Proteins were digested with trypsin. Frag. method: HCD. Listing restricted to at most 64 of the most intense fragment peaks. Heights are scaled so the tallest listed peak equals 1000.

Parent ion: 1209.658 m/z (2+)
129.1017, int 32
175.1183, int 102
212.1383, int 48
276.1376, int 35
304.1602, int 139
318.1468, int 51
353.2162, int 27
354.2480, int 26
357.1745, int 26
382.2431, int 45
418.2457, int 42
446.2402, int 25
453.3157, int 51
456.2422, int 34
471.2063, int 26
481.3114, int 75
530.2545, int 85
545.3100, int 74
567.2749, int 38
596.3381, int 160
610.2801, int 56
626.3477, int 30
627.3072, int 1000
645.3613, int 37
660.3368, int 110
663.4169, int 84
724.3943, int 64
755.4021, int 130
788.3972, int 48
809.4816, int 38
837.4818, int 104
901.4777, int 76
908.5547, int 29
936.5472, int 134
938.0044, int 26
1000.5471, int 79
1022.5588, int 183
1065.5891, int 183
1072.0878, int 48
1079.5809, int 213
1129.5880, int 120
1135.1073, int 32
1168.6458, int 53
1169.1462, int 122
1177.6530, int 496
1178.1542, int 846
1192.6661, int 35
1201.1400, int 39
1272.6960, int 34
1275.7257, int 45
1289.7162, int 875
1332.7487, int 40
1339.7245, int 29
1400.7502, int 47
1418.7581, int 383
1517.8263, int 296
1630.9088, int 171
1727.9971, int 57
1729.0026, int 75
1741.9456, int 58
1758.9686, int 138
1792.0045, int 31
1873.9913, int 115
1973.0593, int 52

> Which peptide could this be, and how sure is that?
KM(ox)GLVDQLVEPLGPGLKPPEER
Confidence: high, 99%

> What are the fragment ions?
175.1183 y1, 304.1602 y2, 530.2545 y4, 627.3072 y5, 755.4021 y6, 1022.5588 y9, 1079.5809 y10, 1192.6661 y11, 1289.7162 y12, 645.3613 y12^2+, 1418.7581 y13, 1517.8263 y14, 1630.9088 y15, 1758.9686 y16, 1873.9913 y17, 1973.0593 y18, 1072.0878 y20^2+, 276.1376 b2, 446.2402 b4, 545.3100 b5, 660.3368 b6, 788.3972 b7, 901.4777 b8, 1000.5471 b9, 1129.5880 b10, 1339.7245 b12, 1792.0045 b17, 610.2801 y5-NH3, 1272.6960 y12-NH3, 1400.7502 y13-H2O, 1741.9456 y16-NH3, 212.1383 b2-CH4SO, 382.2431 b4-CH4SO, 481.3114 b5-CH4SO, 596.3381 b6-CH4SO, 724.3943 b7-CH4SO, 837.4818 b8-CH4SO, 936.5472 b9-CH4SO, 1065.5891 b10-CH4SO, 1275.7257 b12-CH4SO, 1332.7487 b13-CH4SO, 1727.9971 b17-CH4SO, 418.2457 a4, 1177.6530 parent-CH4SO^2+, 1201.1400 parent-NH3^2+, 318.1468 int M(ox)GL, 357.1745 int DQL, 456.2422 int LVDQ, 1178.1542 parent-CH4SO^2+ M+1, 1729.0026 b17-CH4SO M+1

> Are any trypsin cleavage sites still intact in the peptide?
1, on the C-terminal side of K1.

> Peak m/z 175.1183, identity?
m/z 175.1183 is due to y1, that is, the last residue (R), charge 1+.

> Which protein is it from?
Trifunctional enzyme subunit alpha, mitochondrial (HADHA, P40939), residues 214 to 235.